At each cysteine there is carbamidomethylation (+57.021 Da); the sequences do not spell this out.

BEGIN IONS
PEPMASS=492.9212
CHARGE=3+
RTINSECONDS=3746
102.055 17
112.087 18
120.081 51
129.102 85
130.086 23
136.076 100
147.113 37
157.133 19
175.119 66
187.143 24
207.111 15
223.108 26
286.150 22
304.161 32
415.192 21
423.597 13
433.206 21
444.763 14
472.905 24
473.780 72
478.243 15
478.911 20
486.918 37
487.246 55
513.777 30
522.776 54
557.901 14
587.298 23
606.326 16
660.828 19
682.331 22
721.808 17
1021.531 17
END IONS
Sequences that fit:
  IQLRPVAIDEER and a calcium ion in place of two protons (+37.947 Da), position not fixed by the fragments: 40%
  anything else: 60%
Observed mass: 1475.742 Da
Explained peaks: E immonium at 102.06 | R-NH3 immonium at 112.09 | y1 at 175.12 | y2-H2O at 286.15 | y2 at 304.16 | y3-H2O at 415.19 | y3 at 433.21 | precursor-H2O+++ at 486.92 | precursor-NH3+++ at 487.25 | b9-H2O++ at 513.78 | b9++ at 522.78 | b10++ at 587.30 | y11++ at 682.33

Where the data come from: Species of origin: Bacillus atrophaeus ATCC 9372. The sample: strain: ATCC 9372; material: spores; extract: SDS-PAGE single band, trypsin digest. Proteolysis: trypsin. The data come from Q Exactive HF.